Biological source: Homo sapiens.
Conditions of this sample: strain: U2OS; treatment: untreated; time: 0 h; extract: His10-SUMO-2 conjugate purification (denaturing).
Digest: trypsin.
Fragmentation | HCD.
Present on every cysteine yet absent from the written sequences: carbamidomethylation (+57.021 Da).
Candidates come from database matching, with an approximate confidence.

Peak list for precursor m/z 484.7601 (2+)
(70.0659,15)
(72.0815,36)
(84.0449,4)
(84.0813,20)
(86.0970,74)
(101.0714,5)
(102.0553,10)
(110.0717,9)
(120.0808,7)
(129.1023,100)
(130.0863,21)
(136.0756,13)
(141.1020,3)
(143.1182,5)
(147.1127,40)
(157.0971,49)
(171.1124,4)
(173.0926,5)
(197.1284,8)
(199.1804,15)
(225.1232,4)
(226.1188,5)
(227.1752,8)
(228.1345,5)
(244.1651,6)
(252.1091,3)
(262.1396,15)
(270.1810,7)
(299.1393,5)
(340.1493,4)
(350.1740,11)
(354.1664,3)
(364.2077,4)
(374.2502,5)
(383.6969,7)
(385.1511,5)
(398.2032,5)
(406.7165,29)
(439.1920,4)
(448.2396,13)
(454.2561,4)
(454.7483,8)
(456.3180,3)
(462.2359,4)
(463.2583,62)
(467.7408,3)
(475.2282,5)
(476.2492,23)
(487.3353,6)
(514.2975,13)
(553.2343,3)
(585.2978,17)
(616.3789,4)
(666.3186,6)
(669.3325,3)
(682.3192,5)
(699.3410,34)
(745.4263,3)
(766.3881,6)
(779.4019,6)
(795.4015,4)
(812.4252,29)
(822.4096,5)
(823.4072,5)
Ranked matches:
1) [Carbamyl]-ILNHSVDK (medium, 70%)
2) [Carbamyl]-IINHSVDK (very low, 25%)
Marked peaks (best match): V immonium 72.0815; K-NH3 immonium 84.0813; L/I immonium 86.0970; H immonium 110.0717; a1 129.1023; y1-NH3 130.0863; y1 147.1127; b1 157.0971; internal LN 228.1345; internal NH 252.1091; y2 262.1396; b2 270.1810; y6^2+ 350.1740; y7-NH3^2+ 398.2032; y7^2+ 406.7165; internal HSVD 439.1920; y4 448.2396; precursor-NH3^2+ 476.2492; y5 585.2978; y6-NH3 682.3192; y6 699.3410; y7-NH3 795.4015; y7 812.4252; b7 822.4096; b7 M+1 823.4072